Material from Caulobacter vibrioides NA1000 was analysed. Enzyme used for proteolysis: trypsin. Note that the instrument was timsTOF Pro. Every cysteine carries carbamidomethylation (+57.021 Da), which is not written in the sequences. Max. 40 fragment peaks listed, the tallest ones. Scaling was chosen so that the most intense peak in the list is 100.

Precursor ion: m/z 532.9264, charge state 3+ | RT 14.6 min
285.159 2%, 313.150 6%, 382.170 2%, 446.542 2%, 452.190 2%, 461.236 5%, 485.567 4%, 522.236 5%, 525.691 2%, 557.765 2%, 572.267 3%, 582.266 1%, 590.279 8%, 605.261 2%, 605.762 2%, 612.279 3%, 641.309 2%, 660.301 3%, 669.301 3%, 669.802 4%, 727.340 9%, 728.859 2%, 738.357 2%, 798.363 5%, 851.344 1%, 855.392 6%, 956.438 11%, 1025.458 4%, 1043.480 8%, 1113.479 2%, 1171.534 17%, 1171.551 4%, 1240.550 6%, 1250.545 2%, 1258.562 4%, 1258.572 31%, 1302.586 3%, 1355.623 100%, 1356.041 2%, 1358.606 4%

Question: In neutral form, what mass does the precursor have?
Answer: It comes to 1595.757 Da, via (m/z − 1.00728) × 3.

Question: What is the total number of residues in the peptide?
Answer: Length: 17 residues.

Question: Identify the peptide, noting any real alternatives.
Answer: AAVPSGASTGAHEANEK, 99%

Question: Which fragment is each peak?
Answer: 1355.623 y14, 1171.534 y12, 956.438 y9, 727.340 y6, 590.279 y5, 1043.480 y10, 1240.550 y13-H2O, 855.392 y8, 313.150 PSGA internal, 522.236 y10(2+), 798.363 y7, 461.236 y4, 669.802 y14-NH3(2+), 1025.458 y10-H2O, 485.567 y15(3+), 1258.562 y13, 669.301 y14-H2O(2+), 572.267 y5-H2O, 557.765 y11(2+), 452.190 HEAN internal